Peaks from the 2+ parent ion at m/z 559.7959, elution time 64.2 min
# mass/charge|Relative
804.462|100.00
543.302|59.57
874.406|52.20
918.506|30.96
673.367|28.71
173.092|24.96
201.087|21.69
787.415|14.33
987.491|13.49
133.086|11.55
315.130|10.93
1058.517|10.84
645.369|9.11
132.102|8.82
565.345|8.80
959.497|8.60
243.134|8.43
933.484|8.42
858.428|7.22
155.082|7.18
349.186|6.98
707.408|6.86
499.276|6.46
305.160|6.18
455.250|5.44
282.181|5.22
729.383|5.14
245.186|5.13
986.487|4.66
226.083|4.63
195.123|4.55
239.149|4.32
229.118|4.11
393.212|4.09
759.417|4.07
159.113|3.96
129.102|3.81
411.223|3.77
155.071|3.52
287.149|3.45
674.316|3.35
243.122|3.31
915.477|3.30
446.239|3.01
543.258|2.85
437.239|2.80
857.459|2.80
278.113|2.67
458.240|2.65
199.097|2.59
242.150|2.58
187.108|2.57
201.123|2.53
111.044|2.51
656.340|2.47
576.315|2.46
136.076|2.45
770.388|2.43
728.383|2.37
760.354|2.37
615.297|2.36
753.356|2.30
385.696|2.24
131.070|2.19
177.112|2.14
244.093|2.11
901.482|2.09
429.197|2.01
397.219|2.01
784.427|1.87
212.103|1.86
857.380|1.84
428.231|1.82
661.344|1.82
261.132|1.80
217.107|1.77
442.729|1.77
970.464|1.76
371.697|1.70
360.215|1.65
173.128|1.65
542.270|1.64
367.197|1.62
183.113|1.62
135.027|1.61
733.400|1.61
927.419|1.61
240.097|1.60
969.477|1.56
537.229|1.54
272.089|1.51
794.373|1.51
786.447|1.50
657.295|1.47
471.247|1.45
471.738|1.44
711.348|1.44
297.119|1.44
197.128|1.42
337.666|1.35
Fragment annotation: 132.102 = y1, 245.186 = y2, 707.408 = y6, 804.462 = y7, 918.506 = y8, 201.087 = b2, 315.130 = b3, 874.406 = b8, 987.491 = b9, 901.482 = y8-NH3, 297.119 = b3-H2O, 857.380 = b8-NH3, 429.197 = b8-NH3^2, 969.477 = b9-H2O, 970.464 = b9-NH3, 173.092 = a2, 959.497 = a9, 155.082 = PG internal, 212.103 = NP internal, 226.083 = EN-H2O internal, 244.093 = EN internal, 278.113 = YN internal, 349.186 = GKY internal, 397.219 = NPGK internal, 446.239 = PGKY internal, 673.367 = PGKYNI internal, 136.076 = immonium Y
Suggested sequence: AENPGKYNIL (99%)
Chemical formula: C50H79N13O16 | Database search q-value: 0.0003 | Source protein: Heterogeneous nuclear ribonucleoprotein U (HNRNPU, Q00839) | Protein positions: 519-528 | Taxon: Homo sapiens | Neutral mass: 1117.577 Da | Residues whose order the peaks leave open: A1-E2, G5-N8

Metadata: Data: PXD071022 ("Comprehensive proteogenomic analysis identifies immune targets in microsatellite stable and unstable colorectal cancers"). Species sampled: Homo sapiens. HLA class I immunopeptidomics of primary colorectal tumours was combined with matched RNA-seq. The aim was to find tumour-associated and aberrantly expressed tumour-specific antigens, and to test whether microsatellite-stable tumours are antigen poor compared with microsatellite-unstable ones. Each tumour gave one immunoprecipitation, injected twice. Sample details: material: primary tumor tissue (colon); clinical group: colorectal adenocarcinoma; extract: HLA class I peptides (W6/32 immunoprecipitation). Digestion protocol: none (no protease). Acquisition was done on Orbitrap Ascend.